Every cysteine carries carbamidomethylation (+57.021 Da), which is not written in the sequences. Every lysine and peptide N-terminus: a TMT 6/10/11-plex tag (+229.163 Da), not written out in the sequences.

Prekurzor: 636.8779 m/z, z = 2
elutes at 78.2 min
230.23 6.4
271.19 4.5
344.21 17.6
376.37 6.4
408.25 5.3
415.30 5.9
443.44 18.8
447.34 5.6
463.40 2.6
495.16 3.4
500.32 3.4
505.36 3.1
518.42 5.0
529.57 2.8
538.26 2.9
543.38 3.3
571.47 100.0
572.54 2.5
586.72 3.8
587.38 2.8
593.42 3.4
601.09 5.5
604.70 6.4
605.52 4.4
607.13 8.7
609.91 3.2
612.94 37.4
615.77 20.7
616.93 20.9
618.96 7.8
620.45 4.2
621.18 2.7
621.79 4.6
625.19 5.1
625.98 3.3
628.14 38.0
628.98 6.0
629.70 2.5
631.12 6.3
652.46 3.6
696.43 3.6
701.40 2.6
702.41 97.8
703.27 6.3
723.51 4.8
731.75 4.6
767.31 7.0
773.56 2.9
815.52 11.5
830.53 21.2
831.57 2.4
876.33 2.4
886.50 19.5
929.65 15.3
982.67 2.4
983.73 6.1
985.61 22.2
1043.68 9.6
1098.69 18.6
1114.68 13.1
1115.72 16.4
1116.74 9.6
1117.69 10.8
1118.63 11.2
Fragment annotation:
- y5, 571.47
- y7, 773.56
- y8, 830.53
- y9, 929.65
- b1, 344.21
- b2, 443.44
- b3, 500.32
- b4, 587.38
- b5, 702.41
- b6, 815.52
- b7, 886.50
- b8, 985.61
- b9, 1098.69
- y2-NH3, 271.19
- a2, 415.30
- p-H2O(2+), 628.14
- y5 isotope, 572.54
- b5 isotope, 703.27
- y8 isotope, 831.57
Possible peptides:
  NVGSDIAVLR | 0.99
Molecular formula: C52[13C]4H98N15[15N]O17
Share of listed intensity explained: 57%
Bonds covered: 9 of 9
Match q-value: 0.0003
Source protein: Cyclic AMP-dependent transcription factor ATF-6 alpha (ATF6, P18850)
Residues: 299-308
Order not fixed by the main ion series: none

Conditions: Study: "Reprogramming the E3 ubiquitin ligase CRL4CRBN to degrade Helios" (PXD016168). The specimen is from Homo sapiens. Sample conditions: run type: fraction series; strain: Jurkat; material: cells; health: T-cell acute lymphoblastic leukemia cell line; time: 4 hours; tmt channels: vehicle (DMSO) x3, ALV1 1 µM, ALV2 1 µM; fraction: 22. The protease used was trypsin. Setup: Orbitrap Fusion Lumos, CID. The fragment scans are low resolution (about ±0.5 m/z).